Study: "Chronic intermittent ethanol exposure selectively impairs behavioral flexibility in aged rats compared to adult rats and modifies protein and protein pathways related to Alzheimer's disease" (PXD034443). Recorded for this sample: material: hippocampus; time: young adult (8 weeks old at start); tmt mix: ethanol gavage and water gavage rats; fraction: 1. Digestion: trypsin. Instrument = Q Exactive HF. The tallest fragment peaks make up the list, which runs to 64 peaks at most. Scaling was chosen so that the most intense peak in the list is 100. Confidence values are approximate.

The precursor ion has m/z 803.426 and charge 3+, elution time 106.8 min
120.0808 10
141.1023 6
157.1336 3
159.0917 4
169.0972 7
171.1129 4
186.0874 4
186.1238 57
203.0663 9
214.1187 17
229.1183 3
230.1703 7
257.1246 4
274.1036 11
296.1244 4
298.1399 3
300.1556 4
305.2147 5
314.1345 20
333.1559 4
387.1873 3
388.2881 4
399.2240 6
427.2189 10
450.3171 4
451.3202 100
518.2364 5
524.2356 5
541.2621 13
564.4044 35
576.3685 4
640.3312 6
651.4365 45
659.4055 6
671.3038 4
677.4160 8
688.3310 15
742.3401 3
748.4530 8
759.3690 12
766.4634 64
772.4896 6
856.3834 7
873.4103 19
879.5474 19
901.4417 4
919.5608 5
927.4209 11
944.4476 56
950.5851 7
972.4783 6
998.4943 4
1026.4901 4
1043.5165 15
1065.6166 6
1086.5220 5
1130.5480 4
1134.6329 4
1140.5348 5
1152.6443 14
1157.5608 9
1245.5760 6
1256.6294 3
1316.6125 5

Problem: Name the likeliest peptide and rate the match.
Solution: NVPTDINFANAVSDALDSLK[TMTpro]
Estimated confidence: 0.99

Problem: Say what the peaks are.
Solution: immonium F at 120.0808, AV internal at 171.1129, AN internal at 186.0874, a2 at 186.1238, SD internal at 203.0663, b2 at 214.1187, DI internal at 229.1183, ANA internal at 257.1246, SDA internal at 274.1036, PTD-H2O internal at 296.1244, DAL internal at 300.1556, whole tag at 305.2147, PTD internal at 314.1345, NFA internal at 333.1559, SDAL internal at 387.1873, PTDI internal at 427.2189, y1 at 451.3202, PTDIN internal at 541.2621, y2 at 564.4044, b6 at 640.3312, y3 at 651.4365, PTDINF internal at 688.3310, y4-H2O at 748.4530, y4 at 766.4634, y5 at 879.5474, b8 at 901.4417, y6 at 950.5851, b9 at 972.4783, y7 at 1065.6166, b10 at 1086.5220, y8-H2O at 1134.6329, b11-NH3 at 1140.5348, y8 at 1152.6443, b11 at 1157.5608, b12 at 1256.6294

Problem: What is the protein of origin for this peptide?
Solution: Glycerophosphocholine cholinephosphodiesterase ENPP6 (Enpp6, B0BND0), residues 159 to 178.

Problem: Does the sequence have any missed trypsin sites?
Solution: It has none.